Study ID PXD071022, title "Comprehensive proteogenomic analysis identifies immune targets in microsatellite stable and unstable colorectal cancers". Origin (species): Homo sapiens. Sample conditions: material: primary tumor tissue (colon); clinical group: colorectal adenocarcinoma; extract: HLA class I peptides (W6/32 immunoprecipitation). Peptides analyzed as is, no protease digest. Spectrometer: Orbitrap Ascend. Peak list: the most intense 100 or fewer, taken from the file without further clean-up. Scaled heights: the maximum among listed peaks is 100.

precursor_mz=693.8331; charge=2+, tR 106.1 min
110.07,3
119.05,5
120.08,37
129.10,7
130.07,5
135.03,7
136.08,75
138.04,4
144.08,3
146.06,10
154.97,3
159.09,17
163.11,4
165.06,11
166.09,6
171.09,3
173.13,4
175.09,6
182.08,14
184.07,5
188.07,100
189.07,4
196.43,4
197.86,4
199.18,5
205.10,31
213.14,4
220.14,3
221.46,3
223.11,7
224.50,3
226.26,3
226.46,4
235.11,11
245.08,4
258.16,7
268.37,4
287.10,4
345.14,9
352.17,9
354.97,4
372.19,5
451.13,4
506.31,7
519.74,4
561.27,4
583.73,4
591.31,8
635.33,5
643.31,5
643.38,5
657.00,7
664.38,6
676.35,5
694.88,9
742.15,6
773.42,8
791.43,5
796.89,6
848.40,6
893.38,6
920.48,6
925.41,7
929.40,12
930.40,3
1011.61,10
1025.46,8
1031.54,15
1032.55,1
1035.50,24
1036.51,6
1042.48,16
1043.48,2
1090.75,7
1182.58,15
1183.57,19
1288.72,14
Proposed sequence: ISKFDTVEDFW
How sure: almost certain
PTMs: none
Formula: C66H91N13O20
Theoretical neutral mass: 1385.6503 Da
Intensity explained: 27%
Protein's organism: Homo sapiens
Order not fixed by the main ion series: I1-D5, T6-V7
Annotated peaks: 120.08 -> imm F, 159.09 -> imm W, 173.13 -> a2, 205.10 -> y1, 352.17 -> y2, 591.31 -> b5, 773.42 -> b7-H2O, 791.43 -> b7, 893.38 -> y7-H2O, 920.48 -> b8, 1035.50 -> b9, 1036.51 -> b9 isotope, 1182.58 -> b10, 1183.57 -> b10 isotope